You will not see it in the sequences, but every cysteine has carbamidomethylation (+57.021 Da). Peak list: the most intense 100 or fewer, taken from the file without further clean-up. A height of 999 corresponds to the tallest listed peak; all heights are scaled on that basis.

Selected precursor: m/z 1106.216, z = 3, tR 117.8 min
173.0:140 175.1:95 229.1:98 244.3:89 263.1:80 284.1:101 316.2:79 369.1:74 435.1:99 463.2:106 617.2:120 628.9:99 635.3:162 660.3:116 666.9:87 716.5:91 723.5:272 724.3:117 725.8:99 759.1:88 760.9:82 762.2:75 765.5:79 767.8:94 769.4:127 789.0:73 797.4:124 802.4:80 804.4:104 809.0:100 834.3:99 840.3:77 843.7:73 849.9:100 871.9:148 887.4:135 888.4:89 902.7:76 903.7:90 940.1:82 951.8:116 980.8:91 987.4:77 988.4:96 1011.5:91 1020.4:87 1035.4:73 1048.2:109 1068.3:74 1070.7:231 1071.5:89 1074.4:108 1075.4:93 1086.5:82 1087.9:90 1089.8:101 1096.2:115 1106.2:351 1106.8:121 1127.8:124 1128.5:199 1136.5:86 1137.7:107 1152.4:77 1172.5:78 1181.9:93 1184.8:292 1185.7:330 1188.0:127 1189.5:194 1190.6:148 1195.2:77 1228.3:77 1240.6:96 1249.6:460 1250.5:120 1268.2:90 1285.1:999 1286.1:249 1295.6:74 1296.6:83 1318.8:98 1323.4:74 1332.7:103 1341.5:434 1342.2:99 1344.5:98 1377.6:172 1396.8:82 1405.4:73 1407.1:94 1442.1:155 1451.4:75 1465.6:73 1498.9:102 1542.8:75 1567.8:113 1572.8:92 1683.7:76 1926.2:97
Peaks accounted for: y1 at 175.1, y7 at 887.4, y8 at 988.4, y11 at 1318.8, y14 at 1683.7, y17²⁺ at 1020.4, y19²⁺ at 1128.5, y21²⁺ at 1249.6, y22²⁺ at 1285.1, y23²⁺ at 1341.5, y24²⁺ at 1377.6, y25²⁺ at 1442.1, y27²⁺ at 1572.8, b2 at 173.0, b4 at 435.1, b6 at 635.3, y10-H2O at 1172.5, b6-H2O at 617.2, y7 iso1 at 888.4
Peptide: TAFDEAIAELDTLNEDSYKDSTLIMQ(deam)LLR
P(correct): 0.65
Competing matches: TAFDEAIAELDTLNEDSYKDSTLIMQLLR isolated at M+1 (confidence 0.05)

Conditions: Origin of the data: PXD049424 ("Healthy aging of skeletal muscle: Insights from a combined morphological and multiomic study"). Organism: Homo sapiens. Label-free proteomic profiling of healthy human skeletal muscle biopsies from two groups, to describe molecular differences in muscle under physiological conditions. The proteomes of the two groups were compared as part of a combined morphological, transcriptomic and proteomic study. Experimental condition: material: skeletal muscle biopsy; clinical group: healthy (no neuromuscular disorder); extract: whole tissue protein lysate, tryptic digest. The peptides result from digestion with trypsin. The fragmentation method was HCD, and the measurements were made on Orbitrap Fusion Lumos. Expect fragment mass errors of up to 0.5 m/z.